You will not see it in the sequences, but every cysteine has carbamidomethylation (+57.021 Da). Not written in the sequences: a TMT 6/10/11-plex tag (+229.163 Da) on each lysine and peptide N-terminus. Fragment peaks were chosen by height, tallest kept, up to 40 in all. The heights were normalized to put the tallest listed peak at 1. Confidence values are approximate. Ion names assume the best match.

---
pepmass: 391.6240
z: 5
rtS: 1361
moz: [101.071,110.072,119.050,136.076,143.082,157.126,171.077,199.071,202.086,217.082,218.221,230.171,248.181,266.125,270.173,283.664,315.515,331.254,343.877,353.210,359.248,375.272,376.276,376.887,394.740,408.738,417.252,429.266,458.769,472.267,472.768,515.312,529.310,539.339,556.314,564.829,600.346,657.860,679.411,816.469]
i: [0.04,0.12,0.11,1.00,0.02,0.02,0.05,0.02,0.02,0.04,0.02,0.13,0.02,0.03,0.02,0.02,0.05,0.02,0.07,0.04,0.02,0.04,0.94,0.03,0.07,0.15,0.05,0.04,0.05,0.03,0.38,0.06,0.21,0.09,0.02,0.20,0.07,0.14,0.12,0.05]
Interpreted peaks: 376.276 = y1, 539.339 = y2, 270.173 = y2^2+, 429.266 = b2, 283.664 = b3^2+, 679.411 = b4, 816.469 = b5, 408.738 = b5^2+, 472.768 = b6^2+, 315.515 = b6^3+, 529.310 = b7^2+, 353.210 = b7^3+, 564.829 = b8^2+, 376.887 = b8^3+, 600.346 = b9^2+, 657.860 = b10^2+, 359.248 = y1-17, 556.314 = b8-17^2+, 143.082 = internal AA, 199.071 = internal DT-18, 217.082 = internal DT, 266.125 = internal QH, 101.071 = imm(Q), 110.072 = imm(H), 136.076 = imm(Y), 230.171 = whole tag
Candidates, best first:
  AQHLHQLAADTYK [firm, 99%]
Modifications: only the fixed ones
Backbone bonds with an ion: 11 of 12
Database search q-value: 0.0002
From protein: Somatotropin (Gh1, P01244)
Protein positions: 43-55
Order not fixed by the main ion series: A1-Q2

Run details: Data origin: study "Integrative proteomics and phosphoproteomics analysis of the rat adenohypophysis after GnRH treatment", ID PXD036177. Sample organism: Rattus norvegicus. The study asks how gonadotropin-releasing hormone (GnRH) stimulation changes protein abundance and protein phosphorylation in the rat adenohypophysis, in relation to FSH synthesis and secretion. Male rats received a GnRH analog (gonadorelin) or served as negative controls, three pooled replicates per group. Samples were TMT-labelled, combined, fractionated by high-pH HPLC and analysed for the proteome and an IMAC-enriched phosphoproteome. Conditions of this sample: material: adenohypophysis; multiplexed conditions: negative control and GnRH (gonadorelin) treated. Proteolytic enzyme: trypsin. Recorded with HCD fragmentation (instrument: Q Exactive HF).